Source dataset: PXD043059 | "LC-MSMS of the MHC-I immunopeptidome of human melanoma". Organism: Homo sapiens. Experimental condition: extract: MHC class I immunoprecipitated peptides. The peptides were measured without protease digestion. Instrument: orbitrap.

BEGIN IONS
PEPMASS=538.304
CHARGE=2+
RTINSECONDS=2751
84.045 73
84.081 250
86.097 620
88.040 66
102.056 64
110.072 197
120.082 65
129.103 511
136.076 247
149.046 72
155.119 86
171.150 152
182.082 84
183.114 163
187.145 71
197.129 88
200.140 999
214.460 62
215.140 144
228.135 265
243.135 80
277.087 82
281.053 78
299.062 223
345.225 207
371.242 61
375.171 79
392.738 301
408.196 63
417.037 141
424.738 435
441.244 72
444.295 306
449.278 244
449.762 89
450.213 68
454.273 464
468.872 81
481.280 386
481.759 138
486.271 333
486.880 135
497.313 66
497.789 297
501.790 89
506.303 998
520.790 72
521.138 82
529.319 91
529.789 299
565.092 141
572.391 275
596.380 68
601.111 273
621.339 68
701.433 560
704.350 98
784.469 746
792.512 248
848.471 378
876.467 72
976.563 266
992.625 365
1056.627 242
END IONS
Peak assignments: 345.225 is y3 +RGL | 444.295 is y4 +V | 572.391 is y5 +K | 701.433 is y6 +E | 848.471 is y7 +M[+15.9949] | 424.738 is y7 2+ | 481.280 is y8 2+ +L | 228.135 is b2 +NL | 375.171 is b3 +M[+15.9949] | 784.469 is y7-CH4SO | 392.738 is y7-CH4SO 2+ | 449.278 is y8-CH4SO 2+ | 200.140 is a2 | 506.303 is parent-CH4SO 2+ | 529.789 is parent-NH3 2+ | 84.045 is immonium E-H2O | 84.081 is immonium K-NH3 | 86.097 is immonium L/I | 102.056 is immonium E
Putative IDs:
1) NLM[+15.9949]EKVRGL (secure)
Mods: oxidation on M3 | Formula: C45H82N14O14S | Matched intensity: 53% | Backbone bonds with an ion: 6 of 8 | Source protein: Protein lin-52 homolog (LIN52, Q52LA3) | Protein's organism: Homo sapiens | Order not shown by the fragments: R7-L9